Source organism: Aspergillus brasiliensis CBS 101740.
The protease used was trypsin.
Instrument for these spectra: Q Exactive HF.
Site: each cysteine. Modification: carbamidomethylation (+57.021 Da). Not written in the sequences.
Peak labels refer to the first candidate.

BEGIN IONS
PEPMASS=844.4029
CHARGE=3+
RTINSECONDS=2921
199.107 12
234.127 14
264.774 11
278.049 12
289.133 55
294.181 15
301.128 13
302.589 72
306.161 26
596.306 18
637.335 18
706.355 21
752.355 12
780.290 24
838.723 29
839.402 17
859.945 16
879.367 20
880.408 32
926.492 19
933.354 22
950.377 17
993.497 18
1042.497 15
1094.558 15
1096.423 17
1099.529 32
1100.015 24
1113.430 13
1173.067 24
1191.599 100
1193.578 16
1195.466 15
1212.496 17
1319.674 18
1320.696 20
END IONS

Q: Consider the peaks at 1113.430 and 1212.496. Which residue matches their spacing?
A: The gap comes to 99.066. The residue that fits is valine (V), residue mass 99.068.

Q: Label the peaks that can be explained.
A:
1191.599: y10
1099.529: y18++
880.408: y7
838.723: p-NH3+++
306.161: a2
1173.067: y19++
933.354: b7-NH3
596.306: y10++
993.497: y8
1319.674: y11
637.335: y5
1212.496: b9
950.377: b7
1096.423: b8-NH3
859.945: y14++
1195.466: b9-NH3
294.181: y2
1094.558: y9
1113.430: b8
301.128: internal-YH
752.355: y6
199.107: internal-PT

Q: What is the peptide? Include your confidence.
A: WFDSNYHYVKPTLQDNQTFK
Reliability: high, 99%
Next best: none close

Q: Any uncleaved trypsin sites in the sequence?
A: Zero missed sites.